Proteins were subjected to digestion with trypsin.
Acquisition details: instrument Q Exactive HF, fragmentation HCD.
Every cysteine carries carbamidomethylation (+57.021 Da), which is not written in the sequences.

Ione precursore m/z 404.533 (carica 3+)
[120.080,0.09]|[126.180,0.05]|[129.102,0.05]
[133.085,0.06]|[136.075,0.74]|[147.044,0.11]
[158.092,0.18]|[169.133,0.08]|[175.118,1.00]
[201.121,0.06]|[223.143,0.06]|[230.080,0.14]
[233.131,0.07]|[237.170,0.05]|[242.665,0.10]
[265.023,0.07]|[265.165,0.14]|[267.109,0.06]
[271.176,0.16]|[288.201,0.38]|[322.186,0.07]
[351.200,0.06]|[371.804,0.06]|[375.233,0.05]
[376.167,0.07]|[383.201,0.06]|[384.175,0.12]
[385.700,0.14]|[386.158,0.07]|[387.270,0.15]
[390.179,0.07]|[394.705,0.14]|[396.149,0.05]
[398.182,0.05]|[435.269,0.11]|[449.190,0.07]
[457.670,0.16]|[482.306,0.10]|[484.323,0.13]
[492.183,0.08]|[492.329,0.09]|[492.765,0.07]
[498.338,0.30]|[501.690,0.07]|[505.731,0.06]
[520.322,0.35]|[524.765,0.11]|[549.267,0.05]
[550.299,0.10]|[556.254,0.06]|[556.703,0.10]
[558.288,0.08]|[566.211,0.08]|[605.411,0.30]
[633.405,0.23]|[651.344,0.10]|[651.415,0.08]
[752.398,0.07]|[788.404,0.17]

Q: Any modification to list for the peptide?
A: Yep: oxidation on M2.

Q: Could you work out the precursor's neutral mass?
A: 1210.577 Da, i.e. (m/z − 1.00728) × 3.

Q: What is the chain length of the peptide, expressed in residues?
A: The peptide is 9 residues long.

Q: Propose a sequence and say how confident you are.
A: YM[Oxidation]IHTDLFR
How sure: firm

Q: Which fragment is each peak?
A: [(120.08, "immonium F"), (136.08, "immonium Y"), (158.09, "y1-17"), (175.12, "y1"), (322.19, "y2"), (383.20, "prec-64(3+)"), (385.70, "y6-18(2+)"), (394.71, "y6(2+)"), (398.18, "internal M[Oxidation]IH"), (435.27, "y3"), (492.77, "y8-64(2+)"), (524.77, "y8(2+)"), (550.30, "y4"), (651.34, "y5"), (788.40, "y6")]

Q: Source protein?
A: NADH-quinone oxidoreductase subunit H (nuoH, A0A060HJG6), residues 73 to 81.

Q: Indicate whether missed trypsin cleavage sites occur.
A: No site was missed.

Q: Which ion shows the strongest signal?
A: m/z 175.118: y1, the last residue (R), charge 1+.